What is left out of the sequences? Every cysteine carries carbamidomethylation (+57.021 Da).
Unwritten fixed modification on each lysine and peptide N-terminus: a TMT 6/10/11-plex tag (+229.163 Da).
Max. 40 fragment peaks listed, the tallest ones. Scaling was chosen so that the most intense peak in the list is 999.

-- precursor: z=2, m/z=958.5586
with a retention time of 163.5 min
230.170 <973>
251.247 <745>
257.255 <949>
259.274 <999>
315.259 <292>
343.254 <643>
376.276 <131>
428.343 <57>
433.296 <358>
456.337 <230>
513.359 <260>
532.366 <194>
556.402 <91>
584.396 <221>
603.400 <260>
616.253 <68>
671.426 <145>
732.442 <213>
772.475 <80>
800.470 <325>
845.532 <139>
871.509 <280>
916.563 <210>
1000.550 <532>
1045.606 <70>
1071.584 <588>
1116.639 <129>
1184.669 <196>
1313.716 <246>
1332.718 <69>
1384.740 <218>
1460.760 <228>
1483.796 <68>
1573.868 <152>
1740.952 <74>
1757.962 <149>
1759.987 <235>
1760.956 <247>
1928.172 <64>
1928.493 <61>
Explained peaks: 230.170 (tag ion) | 343.254 (b1) | 1071.584 (b9) | 1000.550 (b8) | 433.296 (y2) | 800.470 (b6) | 315.259 (a1) | 871.509 (b7) | 603.400 (y4) | 513.359 (b3) | 1313.716 (b11) | 456.337 (b2) | 1460.760 (y13) | 584.396 (b4) | 1384.740 (b12) | 732.442 (y5) | 916.563 (y7) | 1184.669 (b10) | 532.366 (y3) | 1573.868 (y14) | 671.426 (b5) | 845.532 (y6) | 376.276 (y1) | 1116.639 (y9) | 556.402 (a4) | 772.475 (a6) | 1045.606 (y8) | 1332.718 (y11) | 428.343 (a2)
Possible identities: {"LIGASEAEAIEAVGK": "99%"}
Chemical formula: C79[13C]8H148N18[15N]2O27
Calculated monoisotopic mass: 1915.1032 Da
Precursor mass error: -0.3 ppm
Intensity explained: 67%
Residues the ladder does not order: none

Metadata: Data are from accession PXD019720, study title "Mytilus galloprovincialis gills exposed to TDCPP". Organism of origin: Mytilus galloprovincialis. The digesting enzyme was trypsin. What were the spectra measured on? LTQ Orbitrap Elite.